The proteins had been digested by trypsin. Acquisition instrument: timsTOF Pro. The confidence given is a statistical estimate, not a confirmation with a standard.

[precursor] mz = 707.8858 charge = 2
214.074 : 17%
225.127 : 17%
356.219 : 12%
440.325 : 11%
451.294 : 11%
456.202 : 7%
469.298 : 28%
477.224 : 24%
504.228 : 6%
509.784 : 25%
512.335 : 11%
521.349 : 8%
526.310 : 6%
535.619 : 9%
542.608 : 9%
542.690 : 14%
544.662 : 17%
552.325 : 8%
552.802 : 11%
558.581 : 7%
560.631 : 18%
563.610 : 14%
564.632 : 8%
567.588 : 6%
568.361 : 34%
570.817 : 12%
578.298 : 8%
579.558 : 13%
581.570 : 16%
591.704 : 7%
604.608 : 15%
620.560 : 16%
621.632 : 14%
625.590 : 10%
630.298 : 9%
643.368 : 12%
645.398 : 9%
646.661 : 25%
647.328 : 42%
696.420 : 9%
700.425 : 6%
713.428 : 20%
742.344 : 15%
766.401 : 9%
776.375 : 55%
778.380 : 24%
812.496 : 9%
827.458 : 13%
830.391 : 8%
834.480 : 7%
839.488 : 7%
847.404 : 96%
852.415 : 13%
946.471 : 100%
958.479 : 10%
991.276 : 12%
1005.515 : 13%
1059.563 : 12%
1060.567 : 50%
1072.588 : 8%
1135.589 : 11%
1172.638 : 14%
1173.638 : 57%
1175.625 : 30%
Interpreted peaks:
mz,ion
477.224,y4
647.328,y6 +AV
776.375,y7 +E
847.404,y8 +A
946.471,y9 +V
1059.563,y10 +L
1172.638,y11 +L
643.368,y12^2+ +I
356.219,b3 +EIL
469.298,b4 +L
568.361,b5 +V
839.488,b8 +AEA
630.298,y6-NH3
830.391,y8-NH3
225.127,b2-H2O
451.294,b4-H2O
Interpretation: EILLVAEAVSNEK [confident]
Mods: none; Monoisotopic mass: 1413.7715 Da; Share of listed intensity explained: 42%; Backbone bonds with an ion: 9 of 12; Precursor neutral mass: 1413.757 Da